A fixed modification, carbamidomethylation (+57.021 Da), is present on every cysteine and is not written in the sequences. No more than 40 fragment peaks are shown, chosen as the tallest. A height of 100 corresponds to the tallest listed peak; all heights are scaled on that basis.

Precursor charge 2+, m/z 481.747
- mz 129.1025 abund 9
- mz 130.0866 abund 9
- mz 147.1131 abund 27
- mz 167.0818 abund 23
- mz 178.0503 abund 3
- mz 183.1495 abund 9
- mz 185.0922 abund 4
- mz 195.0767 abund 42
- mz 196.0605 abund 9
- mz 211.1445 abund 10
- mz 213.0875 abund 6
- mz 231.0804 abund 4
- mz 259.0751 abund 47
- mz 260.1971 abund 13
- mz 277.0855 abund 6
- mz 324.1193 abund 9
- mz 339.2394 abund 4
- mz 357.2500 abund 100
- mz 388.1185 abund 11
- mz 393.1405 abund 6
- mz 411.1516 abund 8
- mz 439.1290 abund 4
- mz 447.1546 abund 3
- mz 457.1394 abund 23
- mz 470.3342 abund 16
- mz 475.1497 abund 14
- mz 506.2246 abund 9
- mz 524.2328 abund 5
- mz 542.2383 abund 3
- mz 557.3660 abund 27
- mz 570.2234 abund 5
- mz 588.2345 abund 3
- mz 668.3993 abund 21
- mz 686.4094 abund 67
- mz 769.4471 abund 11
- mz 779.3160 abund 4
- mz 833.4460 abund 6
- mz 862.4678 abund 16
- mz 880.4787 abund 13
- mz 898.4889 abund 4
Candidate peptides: {"EM[Oxidation]ESLPLK": "99%"}
Modified residues: oxidation on M2 | Molecular formula: C41H71N9O15S | Theoretical neutral mass: 961.4790 Da | Bonds covered: 7 of 7 | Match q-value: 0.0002 | Observed mass: 961.479 Da
Matched peaks:
- mz 129.1025 abund 9 y1-18
- mz 130.0866 abund 9 y1-17
- mz 147.1131 abund 27 y1
- mz 167.0818 abund 23 unassigned
- mz 178.0503 abund 3 unassigned
- mz 183.1495 abund 9 int(LP-28)
- mz 185.0922 abund 4 unassigned
- mz 195.0767 abund 42 unassigned
- mz 196.0605 abund 9 unassigned
- mz 211.1445 abund 10 int(LP)
- mz 213.0875 abund 6 b2-64
- mz 231.0804 abund 4 unassigned
- mz 259.0751 abund 47 b2-18
- mz 260.1971 abund 13 y2
- mz 277.0855 abund 6 b2
- mz 324.1193 abund 9 unassigned
- mz 339.2394 abund 4 y3-18
- mz 357.2500 abund 100 y3
- mz 388.1185 abund 11 b3-18
- mz 393.1405 abund 6 unassigned
- mz 411.1516 abund 8 unassigned
- mz 439.1290 abund 4 unassigned
- mz 447.1546 abund 3 unassigned
- mz 457.1394 abund 23 unassigned
- mz 470.3342 abund 16 y4
- mz 475.1497 abund 14 b4-18
- mz 506.2246 abund 9 unassigned
- mz 524.2328 abund 5 unassigned
- mz 542.2383 abund 3 unassigned
- mz 557.3660 abund 27 y5
- mz 570.2234 abund 5 unassigned
- mz 588.2345 abund 3 b5-18
- mz 668.3993 abund 21 y6-18
- mz 686.4094 abund 67 y6
- mz 769.4471 abund 11 y7-64
- mz 779.3160 abund 4 unassigned
- mz 833.4460 abund 6 y7
- mz 862.4678 abund 16 unassigned
- mz 880.4787 abund 13 unassigned
- mz 898.4889 abund 4 unassigned

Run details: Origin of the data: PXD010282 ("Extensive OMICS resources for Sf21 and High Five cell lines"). The study covers Spodoptera frugiperda and Trichoplusia ni. Proteolysis: trypsin. The software merged each recognised isotope cluster into one peak at charge 1.